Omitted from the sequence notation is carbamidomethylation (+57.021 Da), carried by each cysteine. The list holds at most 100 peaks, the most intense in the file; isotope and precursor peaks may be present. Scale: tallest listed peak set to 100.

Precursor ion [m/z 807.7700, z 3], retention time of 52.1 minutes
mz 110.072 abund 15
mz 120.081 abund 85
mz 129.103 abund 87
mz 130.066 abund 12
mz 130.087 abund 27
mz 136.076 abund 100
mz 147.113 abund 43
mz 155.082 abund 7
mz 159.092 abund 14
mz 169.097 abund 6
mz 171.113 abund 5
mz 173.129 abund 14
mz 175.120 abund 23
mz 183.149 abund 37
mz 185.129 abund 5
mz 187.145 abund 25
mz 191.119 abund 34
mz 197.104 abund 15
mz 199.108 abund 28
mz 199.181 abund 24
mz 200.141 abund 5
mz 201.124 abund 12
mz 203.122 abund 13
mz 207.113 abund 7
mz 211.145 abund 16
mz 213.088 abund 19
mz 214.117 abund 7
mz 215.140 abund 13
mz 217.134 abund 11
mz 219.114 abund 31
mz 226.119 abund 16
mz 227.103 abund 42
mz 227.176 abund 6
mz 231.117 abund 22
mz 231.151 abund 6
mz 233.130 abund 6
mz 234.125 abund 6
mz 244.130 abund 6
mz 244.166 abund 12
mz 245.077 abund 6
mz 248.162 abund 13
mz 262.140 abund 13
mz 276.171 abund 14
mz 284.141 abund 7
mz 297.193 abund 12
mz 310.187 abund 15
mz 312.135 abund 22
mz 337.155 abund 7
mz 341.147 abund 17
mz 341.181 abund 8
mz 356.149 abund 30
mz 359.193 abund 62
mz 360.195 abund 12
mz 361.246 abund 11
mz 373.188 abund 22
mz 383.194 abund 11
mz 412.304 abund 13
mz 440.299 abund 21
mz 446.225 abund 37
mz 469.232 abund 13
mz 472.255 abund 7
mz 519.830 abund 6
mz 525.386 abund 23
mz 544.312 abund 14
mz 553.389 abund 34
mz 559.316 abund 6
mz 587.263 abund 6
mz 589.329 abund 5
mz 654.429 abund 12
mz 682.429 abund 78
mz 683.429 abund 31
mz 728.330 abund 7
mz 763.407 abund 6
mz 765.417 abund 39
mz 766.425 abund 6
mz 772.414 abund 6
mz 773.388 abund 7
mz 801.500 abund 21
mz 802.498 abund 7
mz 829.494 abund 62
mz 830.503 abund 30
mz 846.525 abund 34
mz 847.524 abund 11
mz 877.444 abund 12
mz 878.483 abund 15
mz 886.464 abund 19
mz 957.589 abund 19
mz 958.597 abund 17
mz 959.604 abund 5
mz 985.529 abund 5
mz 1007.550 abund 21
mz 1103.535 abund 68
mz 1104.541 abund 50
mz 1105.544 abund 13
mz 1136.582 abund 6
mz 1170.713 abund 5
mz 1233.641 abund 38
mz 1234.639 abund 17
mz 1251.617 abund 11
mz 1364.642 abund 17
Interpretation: GRLIIEFKVNFPENGFLSPDK via the M+1 peak
Confidence in the match: 85%
Close rivals: -
Chemical formula: C113H174N28O31
Theoretical neutral mass: 2419.2900 Da
Bond coverage: 15 of 20
Source protein: DnaJ homolog subfamily A member 1 (DNAJA1, P31689)
Protein positions: 318-338
Protein's organism: Homo sapiens
Neutral mass: 2420.288 Da (M+1 peak)
Peak annotations: 120.081 Imm-F | 129.103 y1-H2O | 130.087 y1-NH3 | 147.113 y1 | 197.104 b2-NH3 | 244.130 y2-H2O | 262.140 y2 | 310.187 b3-NH3 | 341.147 internal PEN | 341.181 y3-H2O | 359.193 y3 | 360.195 y3 isotope | 412.304 a4 | 440.299 b4 | 446.225 y4 | 519.830 b9-H2O^2+ | 525.386 a5 | 553.389 b5 | 559.316 y5 | 654.429 a6 | 682.429 b6 | 683.429 b6 isotope | 763.407 y7 | 801.500 a7 | 802.498 a7 isotope | 829.494 b7 | 830.503 b7 isotope | 877.444 y8 | 957.589 b8 | 958.597 b8 isotope | 959.604 b8 2nd isotope | 1103.535 y10 | 1104.541 y10 isotope | 1105.544 y10 2nd isotope | 1170.713 b10 | 1364.642 y12

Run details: The sample comes from Homo sapiens. Proteins were subjected to digestion with trypsin. For these spectra the fragmentation method was HCD.